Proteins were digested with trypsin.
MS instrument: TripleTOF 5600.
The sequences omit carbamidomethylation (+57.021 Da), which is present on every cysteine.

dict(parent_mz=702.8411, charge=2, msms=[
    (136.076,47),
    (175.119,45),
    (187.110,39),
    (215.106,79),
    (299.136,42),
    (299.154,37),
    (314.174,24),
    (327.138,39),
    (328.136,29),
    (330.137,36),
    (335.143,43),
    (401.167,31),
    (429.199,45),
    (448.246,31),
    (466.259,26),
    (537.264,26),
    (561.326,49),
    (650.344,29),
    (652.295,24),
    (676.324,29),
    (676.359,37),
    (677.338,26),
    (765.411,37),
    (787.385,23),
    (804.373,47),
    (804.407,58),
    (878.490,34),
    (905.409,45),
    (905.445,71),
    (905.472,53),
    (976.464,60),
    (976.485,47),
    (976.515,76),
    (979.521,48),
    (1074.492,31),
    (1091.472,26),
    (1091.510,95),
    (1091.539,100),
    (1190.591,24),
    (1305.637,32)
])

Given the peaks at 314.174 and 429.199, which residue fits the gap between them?
Spacing 115.025 -> aspartate (D), residue mass 115.027.

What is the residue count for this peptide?
The peptide has 12 residues.

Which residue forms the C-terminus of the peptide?
Arginine (R).

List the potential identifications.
{"VDVDATQDLICR": 0.99}

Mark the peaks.
175.119 y1
187.110 a2
215.106 b2
314.174 b3
335.143 y2
401.167 DVDA internal
429.199 b4
537.264 y9-H2O^2+
561.326 y4
787.385 y6-NH3
804.407 y6
905.445 y7
976.485 y8
1074.492 y9-NH3
1091.510 y9
1190.591 y10

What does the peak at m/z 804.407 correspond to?
The signal at m/z 804.407 is annotated y6: the last 6 residues (QDLICR), charge 1+.